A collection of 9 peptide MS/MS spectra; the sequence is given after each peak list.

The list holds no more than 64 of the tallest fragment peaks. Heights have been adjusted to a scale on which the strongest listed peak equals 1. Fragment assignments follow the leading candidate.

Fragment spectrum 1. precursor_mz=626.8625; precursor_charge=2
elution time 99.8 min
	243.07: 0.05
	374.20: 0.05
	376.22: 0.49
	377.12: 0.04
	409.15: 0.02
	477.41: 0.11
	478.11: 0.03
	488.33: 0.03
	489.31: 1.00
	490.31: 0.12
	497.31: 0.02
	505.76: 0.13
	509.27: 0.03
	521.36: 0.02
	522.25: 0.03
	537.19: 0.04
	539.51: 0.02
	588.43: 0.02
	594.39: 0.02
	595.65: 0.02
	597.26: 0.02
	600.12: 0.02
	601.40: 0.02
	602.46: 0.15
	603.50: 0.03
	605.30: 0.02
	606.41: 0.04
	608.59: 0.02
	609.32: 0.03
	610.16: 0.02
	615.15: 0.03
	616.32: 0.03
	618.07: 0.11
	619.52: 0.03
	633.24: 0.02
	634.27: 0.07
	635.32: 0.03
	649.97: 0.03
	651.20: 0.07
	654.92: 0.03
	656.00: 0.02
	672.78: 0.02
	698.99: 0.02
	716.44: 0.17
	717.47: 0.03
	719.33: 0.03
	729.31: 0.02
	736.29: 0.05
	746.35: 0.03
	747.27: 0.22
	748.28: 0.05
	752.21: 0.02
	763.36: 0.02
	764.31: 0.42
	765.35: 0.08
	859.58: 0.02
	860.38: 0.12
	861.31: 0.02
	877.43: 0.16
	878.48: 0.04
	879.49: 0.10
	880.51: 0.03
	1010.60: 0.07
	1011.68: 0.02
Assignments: 376.22 y1 +K[TMT6plex]; 489.31 y2 +L; 602.46 y3 +I; 716.44 y4 +N; 879.49 y5 +Y; 1010.60 y6 +M; 505.76 y6++; 243.07 b2 +LE; 374.20 b3 +M; 537.19 b4 +Y; 651.20 b5 +N; 764.31 b6 +I; 877.43 b7 +L; 633.24 b5-H2O; 634.27 b5-NH3; 746.35 b6-H2O; 747.27 b6-NH3; 860.38 b7-NH3; 736.29 a6; 618.07 precursor-H2O++; 377.12 y1 13C; 490.31 y2 13C; 603.50 y3 13C; 635.32 b5-NH3 13C; 717.47 y4 13C; 748.28 b6-NH3 13C; 765.35 b6 13C; 861.31 b7-NH3 13C; 878.48 b7 13C; 880.51 y5 13C; 1011.68 y6 13C
Shortlist:
#1 LEMYNILK[TMT6plex] [confident]
Precursor error: +0.4 ppm
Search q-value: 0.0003
Residues whose order the peaks leave open: L1-E2

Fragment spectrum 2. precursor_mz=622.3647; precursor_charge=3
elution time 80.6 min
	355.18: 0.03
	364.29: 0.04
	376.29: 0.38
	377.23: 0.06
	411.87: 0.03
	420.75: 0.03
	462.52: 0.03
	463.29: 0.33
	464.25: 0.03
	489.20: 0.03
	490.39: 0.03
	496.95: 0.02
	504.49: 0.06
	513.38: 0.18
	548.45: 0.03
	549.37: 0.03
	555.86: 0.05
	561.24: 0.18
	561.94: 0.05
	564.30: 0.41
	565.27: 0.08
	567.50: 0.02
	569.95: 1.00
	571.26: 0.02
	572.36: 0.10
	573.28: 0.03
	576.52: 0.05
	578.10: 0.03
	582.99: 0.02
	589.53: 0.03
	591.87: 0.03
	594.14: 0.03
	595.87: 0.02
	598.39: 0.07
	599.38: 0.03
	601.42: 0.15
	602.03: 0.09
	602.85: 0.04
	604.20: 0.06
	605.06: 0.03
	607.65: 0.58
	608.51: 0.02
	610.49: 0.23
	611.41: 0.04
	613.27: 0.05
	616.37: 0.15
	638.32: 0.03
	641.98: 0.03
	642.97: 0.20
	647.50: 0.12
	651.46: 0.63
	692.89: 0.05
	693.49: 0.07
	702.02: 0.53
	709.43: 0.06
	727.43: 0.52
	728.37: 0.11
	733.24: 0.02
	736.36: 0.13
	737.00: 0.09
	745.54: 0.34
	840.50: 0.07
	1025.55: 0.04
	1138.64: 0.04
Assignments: 376.29 y1 +K[TMT6plex]; 463.29 y2 +S; 564.30 y3 +T; 727.43 y4 +Y; 840.50 y5 +L; 647.50 y9++; 572.36 b3 +DVK[TMT6plex]; 1025.55 b7; 513.38 b7++; 1138.64 b8 +L; 569.95 b8++; 651.46 b9++ +Y; 702.02 b10++ +T; 745.54 b11++ +S; 709.43 y4-H2O; 736.36 b11-H2O++; 561.24 b8-H2O++ or b8-NH3++; 616.37 precursor-H2O+++; 377.23 y1 13C; 464.25 y2 13C; 565.27 y3 13C; 573.28 b3 13C; 728.37 y4 13C
Shortlist:
#1 DVK[TMT6plex]PENLLYTSK[TMT6plex] [confident]
Precursor error: +0.6 ppm
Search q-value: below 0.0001
Residues whose order the peaks leave open: D1-K3, P4-L7

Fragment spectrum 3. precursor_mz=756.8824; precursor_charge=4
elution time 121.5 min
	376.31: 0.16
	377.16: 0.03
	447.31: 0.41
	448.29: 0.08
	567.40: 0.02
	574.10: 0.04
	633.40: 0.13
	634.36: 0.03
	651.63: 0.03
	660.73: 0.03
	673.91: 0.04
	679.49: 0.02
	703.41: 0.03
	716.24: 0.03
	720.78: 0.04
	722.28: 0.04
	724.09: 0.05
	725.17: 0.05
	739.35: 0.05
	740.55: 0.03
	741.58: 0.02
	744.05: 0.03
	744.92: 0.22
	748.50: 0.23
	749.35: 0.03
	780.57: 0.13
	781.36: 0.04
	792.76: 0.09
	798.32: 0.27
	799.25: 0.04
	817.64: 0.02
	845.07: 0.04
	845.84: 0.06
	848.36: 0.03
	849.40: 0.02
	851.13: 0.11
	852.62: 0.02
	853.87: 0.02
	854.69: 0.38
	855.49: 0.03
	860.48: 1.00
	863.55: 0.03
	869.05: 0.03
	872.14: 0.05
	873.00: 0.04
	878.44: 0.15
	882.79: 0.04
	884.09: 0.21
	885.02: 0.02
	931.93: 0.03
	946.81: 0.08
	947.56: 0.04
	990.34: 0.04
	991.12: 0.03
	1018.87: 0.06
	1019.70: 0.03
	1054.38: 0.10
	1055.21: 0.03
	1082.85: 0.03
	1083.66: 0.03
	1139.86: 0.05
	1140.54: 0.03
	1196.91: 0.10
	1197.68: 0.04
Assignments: 376.31 y1 +K[TMT6plex]; 447.31 y2 +A; 633.40 y3 +W; 780.57 b14++; 1054.38 b20++; 1196.91 b23++ +GNN; 798.32 b23+++; 860.48 b24+++ +W; 884.09 b25+++ +A; 377.16 y1 13C; 448.29 y2 13C; 634.36 y3 13C
Shortlist:
#1 SGAFGHLFRPDNFIFGQSGAGNNWAK[TMT6plex] [confident]
Precursor error: +0.4 ppm
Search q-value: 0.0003
Residues whose order the peaks leave open: S1-I14, F15-A20, G21-N23

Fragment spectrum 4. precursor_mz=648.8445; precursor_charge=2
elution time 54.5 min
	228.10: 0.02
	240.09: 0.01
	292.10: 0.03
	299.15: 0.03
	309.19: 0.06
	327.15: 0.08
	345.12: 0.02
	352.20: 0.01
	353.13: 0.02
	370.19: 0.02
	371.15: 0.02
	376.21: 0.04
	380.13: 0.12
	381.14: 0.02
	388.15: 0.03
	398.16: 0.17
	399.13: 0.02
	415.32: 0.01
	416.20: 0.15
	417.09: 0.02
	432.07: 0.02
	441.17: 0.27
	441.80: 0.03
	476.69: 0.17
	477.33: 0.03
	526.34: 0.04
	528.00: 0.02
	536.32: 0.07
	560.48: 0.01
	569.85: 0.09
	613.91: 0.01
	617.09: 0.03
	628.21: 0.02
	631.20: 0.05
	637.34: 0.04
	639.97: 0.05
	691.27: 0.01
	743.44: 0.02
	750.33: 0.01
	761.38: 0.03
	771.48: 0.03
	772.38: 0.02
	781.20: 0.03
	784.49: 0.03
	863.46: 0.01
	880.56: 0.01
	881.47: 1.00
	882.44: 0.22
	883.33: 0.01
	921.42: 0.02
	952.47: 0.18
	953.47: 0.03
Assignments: 376.21 y1 +K[TMT6plex]; 536.32 y2 +C[Carbamidomethyl]; 637.34 y3 +T; 784.49 y4 +F; 881.47 y5 +P; 441.17 y5++; 952.47 y6 +A; 476.69 y6++; 526.34 y7++ +V; 569.85 y8++ +S; 345.12 b4; 416.20 b5 +A; 761.38 b8 +PFT; 921.42 b9 +C[Carbamidomethyl]; 327.15 b4-H2O; 398.16 b5-H2O; 639.97 precursor-H2O++; 399.13 b5-H2O 13C; 417.09 b5 13C; 882.44 y5 13C; 953.47 y6 13C
Shortlist:
#1 SASVAPFTC[Carbamidomethyl]K[TMT6plex] [confident]
Precursor error: -0.2 ppm
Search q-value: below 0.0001
Residues whose order the peaks leave open: S1-A2

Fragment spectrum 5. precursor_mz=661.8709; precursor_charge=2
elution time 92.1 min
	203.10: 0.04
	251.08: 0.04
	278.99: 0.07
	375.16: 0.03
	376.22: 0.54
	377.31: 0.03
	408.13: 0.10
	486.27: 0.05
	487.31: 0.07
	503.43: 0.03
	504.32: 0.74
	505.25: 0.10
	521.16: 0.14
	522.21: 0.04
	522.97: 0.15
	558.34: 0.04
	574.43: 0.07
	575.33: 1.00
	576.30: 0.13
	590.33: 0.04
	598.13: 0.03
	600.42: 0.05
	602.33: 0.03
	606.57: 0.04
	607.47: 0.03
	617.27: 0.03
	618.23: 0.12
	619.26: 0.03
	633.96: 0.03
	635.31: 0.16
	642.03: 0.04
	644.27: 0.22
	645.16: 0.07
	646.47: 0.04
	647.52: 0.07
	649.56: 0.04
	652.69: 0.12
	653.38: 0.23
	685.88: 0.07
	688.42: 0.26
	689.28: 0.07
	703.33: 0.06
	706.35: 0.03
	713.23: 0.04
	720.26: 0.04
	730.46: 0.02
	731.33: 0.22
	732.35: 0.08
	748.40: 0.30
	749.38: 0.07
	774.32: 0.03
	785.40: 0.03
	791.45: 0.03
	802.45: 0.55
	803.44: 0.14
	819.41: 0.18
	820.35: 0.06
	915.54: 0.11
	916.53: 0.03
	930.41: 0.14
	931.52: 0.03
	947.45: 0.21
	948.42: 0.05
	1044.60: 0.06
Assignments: 376.22 y1 +K[TMT6plex]; 504.32 y2 +Q; 575.33 y3 +A; 688.42 y4 +L; 802.45 y5 +N; 915.54 y6 +L; 1044.60 y7 +E; 522.97 y7++; 278.99 b2 +FM; 408.13 b3 +E; 521.16 b4 +L; 635.31 b5 +N; 748.40 b6 +L; 819.41 b7 +A; 947.45 b8 +Q; 486.27 y2-H2O; 487.31 y2-NH3; 558.34 y3-NH3; 785.40 y5-NH3; 617.27 b5-H2O; 618.23 b5-NH3; 731.33 b6-NH3; 930.41 b8-NH3; 251.08 a2; 652.69 precursor-H2O++; 377.31 y1 13C; 505.25 y2 13C; 522.21 b4 13C; 576.30 y3 13C; 619.26 b5-NH3 13C; 689.28 y4 13C; 732.35 b6-NH3 13C; 749.38 b6 13C; 803.44 y5 13C; 820.35 b7 13C; 916.53 y6 13C; 931.52 b8-NH3 13C; 948.42 b8 13C
Shortlist:
#1 FMELNLAQK[TMT6plex] [confident]
Precursor error: +0.4 ppm
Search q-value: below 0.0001
Residues whose order the peaks leave open: F1-M2

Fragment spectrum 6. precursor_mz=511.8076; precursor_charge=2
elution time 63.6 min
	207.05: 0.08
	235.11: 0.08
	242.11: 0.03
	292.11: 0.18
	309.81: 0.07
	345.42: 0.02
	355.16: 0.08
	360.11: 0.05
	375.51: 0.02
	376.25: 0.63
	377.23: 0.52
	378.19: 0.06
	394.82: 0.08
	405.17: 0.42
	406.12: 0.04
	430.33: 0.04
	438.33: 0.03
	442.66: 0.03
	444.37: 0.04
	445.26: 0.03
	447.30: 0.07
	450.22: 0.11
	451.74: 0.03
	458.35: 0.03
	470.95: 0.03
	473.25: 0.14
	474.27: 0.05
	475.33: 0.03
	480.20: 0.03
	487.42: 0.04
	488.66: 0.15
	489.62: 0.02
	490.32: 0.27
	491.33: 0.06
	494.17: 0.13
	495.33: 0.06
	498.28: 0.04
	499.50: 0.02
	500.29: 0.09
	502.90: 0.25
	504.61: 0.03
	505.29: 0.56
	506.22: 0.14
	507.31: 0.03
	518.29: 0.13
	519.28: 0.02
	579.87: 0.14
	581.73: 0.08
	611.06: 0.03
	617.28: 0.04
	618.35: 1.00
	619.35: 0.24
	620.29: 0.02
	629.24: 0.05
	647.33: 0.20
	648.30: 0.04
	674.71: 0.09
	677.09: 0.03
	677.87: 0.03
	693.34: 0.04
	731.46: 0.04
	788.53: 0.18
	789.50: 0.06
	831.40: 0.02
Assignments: 376.25 y1 +K[TMT6plex]; 505.29 y2 +E; 618.35 y3 +L; 731.46 y4 +L; 788.53 y5 +G; 394.82 y5++; 235.11 b2 +YA; 292.11 b3 +G; 405.17 b4 +L; 518.29 b5 +L; 647.33 b6 +E; 500.29 b5-H2O; 629.24 b6-H2O; 207.05 a2; 490.32 a5; 502.90 precursor-H2O++; 406.12 b4 13C; 506.22 y2 13C; 519.28 b5 13C; 619.35 y3 13C; 648.30 b6 13C; 789.50 y5 13C
Shortlist:
#1 YAGLLEK[TMT6plex] [confident]
Precursor error: -0.4 ppm
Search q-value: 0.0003
Residues whose order the peaks leave open: Y1-A2

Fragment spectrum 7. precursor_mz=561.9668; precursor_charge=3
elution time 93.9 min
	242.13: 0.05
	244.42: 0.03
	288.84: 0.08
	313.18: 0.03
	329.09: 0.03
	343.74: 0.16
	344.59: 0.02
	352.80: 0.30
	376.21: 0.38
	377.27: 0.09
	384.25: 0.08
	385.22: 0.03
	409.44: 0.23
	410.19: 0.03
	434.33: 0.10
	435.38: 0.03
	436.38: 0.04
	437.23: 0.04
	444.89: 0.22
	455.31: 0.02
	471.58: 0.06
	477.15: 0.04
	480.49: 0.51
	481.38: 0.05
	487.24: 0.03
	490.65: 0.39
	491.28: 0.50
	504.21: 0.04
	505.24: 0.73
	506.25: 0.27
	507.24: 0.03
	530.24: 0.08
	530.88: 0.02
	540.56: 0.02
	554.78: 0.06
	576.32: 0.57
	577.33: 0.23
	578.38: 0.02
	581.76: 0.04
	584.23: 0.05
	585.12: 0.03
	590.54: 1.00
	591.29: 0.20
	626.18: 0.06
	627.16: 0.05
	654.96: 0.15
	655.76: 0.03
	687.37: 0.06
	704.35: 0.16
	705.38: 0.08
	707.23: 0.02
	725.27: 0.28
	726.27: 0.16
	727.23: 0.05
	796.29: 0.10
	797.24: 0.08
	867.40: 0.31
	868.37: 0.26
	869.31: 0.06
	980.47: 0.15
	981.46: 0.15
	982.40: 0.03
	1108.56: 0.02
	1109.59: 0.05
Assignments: 376.21 y1 +K[TMT6plex]; 505.24 y2 +E; 576.32 y3 +A; 288.84 y3++; 704.35 y4 +Q; 352.80 y4++; 409.44 y5++ +I; 444.89 y6++ +A; 480.49 y7++ +A; 626.18 b5; 725.27 b6 +V; 796.29 b7 +A; 867.40 b8 +A; 434.33 b8++; 980.47 b9 +I; 490.65 b9++; 1108.56 b10 +Q; 554.78 b10++; 590.54 b11++ +A; 654.96 b12++ +E; 487.24 y2-H2O; 687.37 y4-NH3; 707.23 b6-H2O; 377.27 y1 13C; 506.25 y2 13C; 577.33 y3 13C; 705.38 y4 13C; 726.27 b6 13C
Shortlist:
#1 YSDM[Oxidation]IVAAIQAEK[TMT6plex] [confident]
Precursor error: +2.0 ppm
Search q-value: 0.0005
Residues whose order the peaks leave open: Y1-I5

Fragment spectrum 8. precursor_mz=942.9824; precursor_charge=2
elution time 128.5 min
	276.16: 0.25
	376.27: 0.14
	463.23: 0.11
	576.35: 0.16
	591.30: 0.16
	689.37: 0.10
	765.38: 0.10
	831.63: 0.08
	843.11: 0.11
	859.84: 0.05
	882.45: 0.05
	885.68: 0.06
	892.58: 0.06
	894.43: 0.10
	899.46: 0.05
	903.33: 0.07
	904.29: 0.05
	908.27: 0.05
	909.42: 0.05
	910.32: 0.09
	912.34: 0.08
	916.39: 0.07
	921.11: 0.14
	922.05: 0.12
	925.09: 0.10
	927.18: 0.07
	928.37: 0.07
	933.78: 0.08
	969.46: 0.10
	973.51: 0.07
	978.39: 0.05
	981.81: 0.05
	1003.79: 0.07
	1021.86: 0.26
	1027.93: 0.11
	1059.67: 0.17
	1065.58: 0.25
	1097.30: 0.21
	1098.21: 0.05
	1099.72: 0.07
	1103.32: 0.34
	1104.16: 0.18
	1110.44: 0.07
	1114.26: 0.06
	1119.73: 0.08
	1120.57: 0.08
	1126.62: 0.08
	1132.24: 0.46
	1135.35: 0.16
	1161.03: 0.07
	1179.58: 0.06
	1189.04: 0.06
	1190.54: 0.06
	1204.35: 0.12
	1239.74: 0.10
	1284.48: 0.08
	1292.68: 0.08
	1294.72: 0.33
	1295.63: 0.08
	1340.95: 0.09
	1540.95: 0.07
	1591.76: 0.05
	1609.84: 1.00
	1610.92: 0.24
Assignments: 276.16 y2 +TR; 591.30 y5 +SLN[Deamidated]; 916.39 y8 +PLD; 973.51 y9 +G; 1292.68 y12 +ATF; 1540.95 y14 +FT; 765.38 b5; 912.34 b6 +F; 969.46 b7 +G; 1179.58 b9 +PL; 1294.72 b10 +D; 1609.84 b13 +SLN[Deamidated]; 689.37 y6-NH3; 899.46 y8-NH3; 576.35 b3-NH3; 894.43 b6-H2O; 1591.76 b13-H2O; 1295.63 b10 13C; 1610.92 b13 13C
Shortlist:
#1 [TMT6plex]-DFTATFGPLDSLN[Deamidated]TR [confident]
Precursor error: +1.8 ppm
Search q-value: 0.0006
Residues whose order the peaks leave open: F2-T3, A4-T5, P8-L9, S11-N13, T14-R15

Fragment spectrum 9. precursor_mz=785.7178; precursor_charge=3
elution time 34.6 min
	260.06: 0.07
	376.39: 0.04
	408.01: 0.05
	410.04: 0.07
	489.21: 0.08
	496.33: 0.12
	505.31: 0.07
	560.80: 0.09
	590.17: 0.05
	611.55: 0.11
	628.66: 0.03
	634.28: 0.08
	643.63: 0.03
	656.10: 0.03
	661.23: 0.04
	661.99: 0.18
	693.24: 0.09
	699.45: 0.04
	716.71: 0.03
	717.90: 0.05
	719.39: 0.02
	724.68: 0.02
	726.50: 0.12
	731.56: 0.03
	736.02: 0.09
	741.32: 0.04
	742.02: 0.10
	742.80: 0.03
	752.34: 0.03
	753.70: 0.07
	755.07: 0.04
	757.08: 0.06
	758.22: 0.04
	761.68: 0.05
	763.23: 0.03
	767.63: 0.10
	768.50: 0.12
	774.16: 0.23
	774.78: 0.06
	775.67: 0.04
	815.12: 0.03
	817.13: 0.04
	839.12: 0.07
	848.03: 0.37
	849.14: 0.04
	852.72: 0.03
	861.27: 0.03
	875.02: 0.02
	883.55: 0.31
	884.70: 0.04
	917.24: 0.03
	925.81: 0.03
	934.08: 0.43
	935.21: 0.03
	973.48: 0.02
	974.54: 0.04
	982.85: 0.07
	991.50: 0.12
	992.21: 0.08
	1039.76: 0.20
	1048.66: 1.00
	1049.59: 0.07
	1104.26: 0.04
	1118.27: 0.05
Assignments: 505.31 y2 +EK[TMT6plex]; 634.28 y3 +E; 496.33 y4++ +K[TMT6plex]; 560.80 y5++ +E; 611.55 y6++ +T; 661.99 y7++ +T; 726.50 y8++ +E; 848.03 y10++ +EN; 883.55 y11++ +A; 934.08 y12++ +T; 1048.66 y14++ +ND; 742.02 y15+++ +Q; 260.06 b2 +MQ; 489.21 b4 +ND; 590.17 b5 +T; 661.23 b6 +A; 974.54 y4-NH3; 991.50 y4 or y13++
Shortlist:
#1 MQNDTAENETTEK[TMT6plex]EEK[TMT6plex] [confident]
Precursor error: +0.1 ppm
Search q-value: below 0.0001
Residues whose order the peaks leave open: N3-D4, E7-N8, E15-K16

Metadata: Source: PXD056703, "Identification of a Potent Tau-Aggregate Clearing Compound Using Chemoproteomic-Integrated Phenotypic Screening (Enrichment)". Material from Homo sapiens was analysed. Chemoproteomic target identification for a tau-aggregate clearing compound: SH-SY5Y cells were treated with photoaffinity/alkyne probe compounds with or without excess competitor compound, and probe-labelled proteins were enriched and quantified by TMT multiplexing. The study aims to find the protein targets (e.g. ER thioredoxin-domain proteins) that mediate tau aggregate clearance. Live SH-SY5Y cells treated with probe (5 µM) ± competitor (25 µM) 30 min; lysis, CuAAC click to biotin-azide, MeOH/CHCl3 precipitation, reduction/alkylation, streptavidin enrichment, on-bead trypsin digestion, TMT labelling, fractionation; Orbitrap Fusion Lumos. The sample: strain: SH-SY5Y; material: cell lysate; extract: streptavidin enrichment of probe-labelled proteins. Proteolytic enzyme: trypsin. Note that the data were acquired on Orbitrap Fusion Lumos with CID fragmentation. Expect fragment mass errors of up to 0.5 m/z.